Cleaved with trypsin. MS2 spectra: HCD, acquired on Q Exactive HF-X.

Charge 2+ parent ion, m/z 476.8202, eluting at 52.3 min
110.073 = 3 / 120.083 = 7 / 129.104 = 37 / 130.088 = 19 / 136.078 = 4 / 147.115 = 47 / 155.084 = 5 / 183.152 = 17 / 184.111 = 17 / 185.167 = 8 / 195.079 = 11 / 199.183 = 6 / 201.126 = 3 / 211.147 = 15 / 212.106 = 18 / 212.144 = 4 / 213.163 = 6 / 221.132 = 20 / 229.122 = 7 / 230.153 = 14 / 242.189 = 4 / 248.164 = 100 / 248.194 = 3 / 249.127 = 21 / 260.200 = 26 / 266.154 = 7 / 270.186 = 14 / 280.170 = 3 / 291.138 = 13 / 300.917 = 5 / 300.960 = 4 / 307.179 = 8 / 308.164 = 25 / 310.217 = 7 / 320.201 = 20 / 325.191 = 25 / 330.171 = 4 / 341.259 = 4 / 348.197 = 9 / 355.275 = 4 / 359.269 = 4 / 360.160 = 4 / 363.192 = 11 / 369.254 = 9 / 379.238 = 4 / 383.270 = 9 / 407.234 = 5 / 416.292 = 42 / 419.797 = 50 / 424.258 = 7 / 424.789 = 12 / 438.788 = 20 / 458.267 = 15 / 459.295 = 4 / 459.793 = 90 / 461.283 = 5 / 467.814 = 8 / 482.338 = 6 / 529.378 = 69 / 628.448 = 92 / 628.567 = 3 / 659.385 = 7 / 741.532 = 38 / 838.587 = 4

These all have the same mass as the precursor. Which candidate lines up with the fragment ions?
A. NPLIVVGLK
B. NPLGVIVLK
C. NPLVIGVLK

NPLVIGVLK (C). b and y ions with a match: 9 for A, 9 for B and 12 for C.

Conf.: 0.99
Peak assignments:
147.12 → y1
260.20 → y2
359.27 → y3
416.29 → y4
529.38 → y5
628.45 → y6
741.53 → y7
838.59 → y8
419.80 → y8(2+)
212.11 → b2
325.19 → b3
424.26 → b4
129.10 → y1-H2O
130.09 → y1-NH3
242.19 → y2-H2O
341.26 → y3-H2O
195.08 → b2-NH3
307.18 → b3-H2O
308.16 → b3-NH3
407.23 → b4-NH3
184.11 → a2
467.81 → prec-H2O(2+)
183.15 → int PL-CO
185.17 → int LV-CO
211.15 → int PL
213.16 → int LV
270.19 → int VIG
310.22 → int PLV
369.25 → int VIGV
383.27 → int LVIG